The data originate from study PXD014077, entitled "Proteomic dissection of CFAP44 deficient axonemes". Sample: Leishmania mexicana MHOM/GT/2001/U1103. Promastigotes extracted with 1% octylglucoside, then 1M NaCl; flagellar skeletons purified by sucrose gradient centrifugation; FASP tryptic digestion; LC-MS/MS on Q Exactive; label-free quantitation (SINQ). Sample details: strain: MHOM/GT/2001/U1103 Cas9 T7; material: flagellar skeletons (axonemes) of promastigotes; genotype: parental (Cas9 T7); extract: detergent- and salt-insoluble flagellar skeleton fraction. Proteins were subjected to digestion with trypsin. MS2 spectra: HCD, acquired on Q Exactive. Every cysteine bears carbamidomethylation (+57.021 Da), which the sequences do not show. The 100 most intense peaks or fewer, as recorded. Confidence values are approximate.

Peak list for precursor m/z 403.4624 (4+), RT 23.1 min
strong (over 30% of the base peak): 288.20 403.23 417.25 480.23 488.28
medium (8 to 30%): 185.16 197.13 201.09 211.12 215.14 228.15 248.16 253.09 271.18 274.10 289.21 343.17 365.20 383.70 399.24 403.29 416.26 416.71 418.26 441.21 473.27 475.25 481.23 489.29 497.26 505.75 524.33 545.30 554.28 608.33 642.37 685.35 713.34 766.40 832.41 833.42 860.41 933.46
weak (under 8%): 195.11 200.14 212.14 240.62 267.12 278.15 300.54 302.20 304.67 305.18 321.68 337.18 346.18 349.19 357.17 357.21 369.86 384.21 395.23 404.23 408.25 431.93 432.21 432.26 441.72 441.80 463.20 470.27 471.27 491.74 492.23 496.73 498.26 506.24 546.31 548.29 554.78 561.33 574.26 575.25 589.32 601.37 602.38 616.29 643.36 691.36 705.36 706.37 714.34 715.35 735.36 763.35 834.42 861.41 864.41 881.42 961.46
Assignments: y2 +LR (288.20) | y3 +E (417.25) | y4 +A (488.28) | y5 +L (601.37) | b2 +AR (228.15) | b3 +H (365.20) | b4 +D (480.23) | b4^2 (240.62) | b5 +K (608.33) | b5^2 (304.67) | b7 +TG (766.40) | b7^2 (383.70) | b8 +D (881.42) | b8^2 (441.21) | y2-17 (271.18) | y3-18 (399.24) | y4-18 (470.27) | b2-17 (211.12) | b4-17 (463.20) | b6-18 (691.36) | b6-18^2 (346.18) | b8-18^2 (432.21) | b9-18^2 (496.73) | internal AE (201.09) | internal HD (253.09) | internal TGD (274.10) | y2 13C (289.21) | b7^2 13C (384.21) | b8^2 13C (441.72) | b4 13C (481.23) | y4 13C (489.29)
Putative IDs:
1. ARHDKTGDELAELR, probability 0.99
Modifications: none; Chemical formula: C66H111N23O24; Share of listed intensity explained: 49%; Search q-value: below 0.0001; Order taken from the database: A1-R2, T6-G7, L13-R14